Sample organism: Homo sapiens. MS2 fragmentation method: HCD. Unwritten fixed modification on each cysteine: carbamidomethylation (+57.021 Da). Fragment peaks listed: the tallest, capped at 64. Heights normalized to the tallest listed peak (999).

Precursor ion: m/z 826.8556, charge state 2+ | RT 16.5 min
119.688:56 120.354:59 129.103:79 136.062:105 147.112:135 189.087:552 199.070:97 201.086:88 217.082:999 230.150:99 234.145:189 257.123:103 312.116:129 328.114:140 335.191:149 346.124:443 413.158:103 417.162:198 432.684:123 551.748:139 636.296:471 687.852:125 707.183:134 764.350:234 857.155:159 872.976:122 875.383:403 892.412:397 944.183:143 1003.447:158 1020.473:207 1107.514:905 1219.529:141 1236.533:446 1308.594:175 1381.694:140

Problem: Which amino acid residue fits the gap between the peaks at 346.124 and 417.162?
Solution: Subtraction gives 71.038, which matches the residue mass of alanine (A) (71.037).

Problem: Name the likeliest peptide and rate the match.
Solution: SEEAESQQQWDTSK [secure, 99%]

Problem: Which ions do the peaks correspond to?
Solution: 147.112 = y1, 234.145 = y2, 335.191 = y3, 636.296 = y5, 764.350 = y6, 892.412 = y7, 1020.473 = y8, 1107.514 = y9, 1236.533 = y10, 217.082 = b2, 346.124 = b3, 417.162 = b4, 129.103 = y1-H2O, 875.383 = y7-NH3, 1003.447 = y8-NH3, 1219.529 = y10-NH3, 199.070 = b2-H2O, 328.114 = b3-H2O, 189.087 = a2, 201.086 = internal-EA, 257.123 = internal-QQ

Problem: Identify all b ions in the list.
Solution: b2, b3 and b4.

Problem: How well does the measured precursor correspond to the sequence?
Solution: theoretical_mz=826.8554; error=+0.3 ppm.

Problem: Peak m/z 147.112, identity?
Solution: The signal at m/z 147.112 corresponds to y1, namely the last residue (K), charge 1+.

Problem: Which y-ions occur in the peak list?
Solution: y1, y2, y3, y5, y6, y7, y8, y9 and y10.